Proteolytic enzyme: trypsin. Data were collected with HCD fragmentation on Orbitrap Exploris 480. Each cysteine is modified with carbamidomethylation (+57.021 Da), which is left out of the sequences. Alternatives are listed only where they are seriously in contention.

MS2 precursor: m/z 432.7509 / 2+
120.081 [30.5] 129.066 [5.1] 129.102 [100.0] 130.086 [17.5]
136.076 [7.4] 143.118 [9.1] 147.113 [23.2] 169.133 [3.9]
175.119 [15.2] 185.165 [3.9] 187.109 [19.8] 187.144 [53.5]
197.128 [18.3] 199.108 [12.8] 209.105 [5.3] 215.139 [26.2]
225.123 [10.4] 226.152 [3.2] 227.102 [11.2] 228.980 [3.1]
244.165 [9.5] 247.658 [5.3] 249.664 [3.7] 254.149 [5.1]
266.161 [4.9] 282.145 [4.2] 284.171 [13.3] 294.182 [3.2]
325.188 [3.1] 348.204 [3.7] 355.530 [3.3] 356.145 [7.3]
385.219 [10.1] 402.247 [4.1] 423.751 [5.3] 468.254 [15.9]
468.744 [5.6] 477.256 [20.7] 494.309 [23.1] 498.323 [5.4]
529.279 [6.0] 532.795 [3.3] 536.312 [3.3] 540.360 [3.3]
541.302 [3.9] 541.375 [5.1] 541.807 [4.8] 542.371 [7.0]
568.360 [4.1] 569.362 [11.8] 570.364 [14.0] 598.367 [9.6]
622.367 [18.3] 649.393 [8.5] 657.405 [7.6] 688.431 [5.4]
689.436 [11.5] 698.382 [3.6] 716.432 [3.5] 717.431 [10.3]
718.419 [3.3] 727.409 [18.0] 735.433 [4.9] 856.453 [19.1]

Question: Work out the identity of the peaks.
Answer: 147.113 y1, 284.171 y2, 494.309 y4, 247.658 y4^2, 622.367 y6, 129.102 y1-18, 130.086 y1-17, 266.161 y2-18, 718.419 y7-17, 225.123 b2-18, 282.145 b3-18, 215.139 a2, 348.204 int. PIH

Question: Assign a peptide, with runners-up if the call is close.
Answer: ELGAPIHK
Posterior probability: 99%